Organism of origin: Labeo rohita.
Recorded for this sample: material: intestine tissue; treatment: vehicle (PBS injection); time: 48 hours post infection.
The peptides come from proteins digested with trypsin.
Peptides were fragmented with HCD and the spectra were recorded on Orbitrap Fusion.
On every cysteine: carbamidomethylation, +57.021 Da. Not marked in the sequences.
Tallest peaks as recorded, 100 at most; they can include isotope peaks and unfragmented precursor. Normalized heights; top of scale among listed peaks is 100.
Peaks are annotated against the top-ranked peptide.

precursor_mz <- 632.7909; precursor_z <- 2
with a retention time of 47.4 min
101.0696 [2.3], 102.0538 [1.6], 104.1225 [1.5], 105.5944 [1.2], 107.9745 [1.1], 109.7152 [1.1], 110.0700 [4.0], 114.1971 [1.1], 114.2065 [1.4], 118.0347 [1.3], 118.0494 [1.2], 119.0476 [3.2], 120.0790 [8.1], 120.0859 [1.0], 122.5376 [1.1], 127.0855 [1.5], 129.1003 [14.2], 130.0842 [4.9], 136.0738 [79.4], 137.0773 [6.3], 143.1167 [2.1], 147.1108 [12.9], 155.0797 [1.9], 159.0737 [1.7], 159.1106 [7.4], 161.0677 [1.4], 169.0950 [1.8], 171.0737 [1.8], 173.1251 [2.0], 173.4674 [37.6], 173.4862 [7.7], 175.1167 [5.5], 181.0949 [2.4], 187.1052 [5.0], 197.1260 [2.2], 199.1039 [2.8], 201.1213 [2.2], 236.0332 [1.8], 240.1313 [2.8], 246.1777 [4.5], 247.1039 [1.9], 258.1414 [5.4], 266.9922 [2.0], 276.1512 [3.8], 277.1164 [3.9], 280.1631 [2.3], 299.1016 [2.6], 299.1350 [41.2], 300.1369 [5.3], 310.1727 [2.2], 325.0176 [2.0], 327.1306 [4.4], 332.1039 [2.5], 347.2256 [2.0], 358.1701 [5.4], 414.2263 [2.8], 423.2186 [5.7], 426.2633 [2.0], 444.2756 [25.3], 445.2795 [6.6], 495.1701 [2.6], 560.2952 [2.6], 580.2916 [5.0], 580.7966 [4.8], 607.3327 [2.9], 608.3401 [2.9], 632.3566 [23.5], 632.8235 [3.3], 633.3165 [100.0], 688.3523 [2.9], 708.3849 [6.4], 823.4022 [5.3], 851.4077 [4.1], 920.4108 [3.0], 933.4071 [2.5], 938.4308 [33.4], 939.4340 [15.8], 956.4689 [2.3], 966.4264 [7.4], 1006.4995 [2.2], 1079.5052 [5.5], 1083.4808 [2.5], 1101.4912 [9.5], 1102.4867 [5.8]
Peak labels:
m/z 147.1108: y1
m/z 246.1777: y2
m/z 347.2256: y3
m/z 444.2756: y4
m/z 607.3327: y5
m/z 708.3849: y6
m/z 823.4022: y7
m/z 938.4308: y8
m/z 1101.4912: y9
m/z 327.1306: b2
m/z 129.1003: y1-H2O
m/z 130.0842: y1-NH3
m/z 426.2633: y4-H2O
m/z 920.4108: y8-H2O
m/z 1083.4808: y9-H2O
m/z 299.1350: a2
m/z 173.1251: internal TV-CO
m/z 181.0949: internal PT-H2O
m/z 199.1039: internal PT
m/z 201.1213: internal TV
m/z 332.1039: internal DDT
m/z 136.0738: imm(Y)
m/z 137.0773: imm(Y) 13C
m/z 300.1369: a2 13C
m/z 445.2795: y4 13C
m/z 939.4340: y8 13C
m/z 1102.4867: y9 13C
Best hit: YYDDTYPTVK 99%
Mods: none
Formula: C59H81N11O20
Precursor error: +1.0 ppm
Matched intensity: 48%
Bond coverage: 9 of 9
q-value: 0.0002
From protein: Coatomer subunit zeta (ROHU_031137, A0A498LTD9)
Organism: Labeo rohita
Residues the ladder does not order: none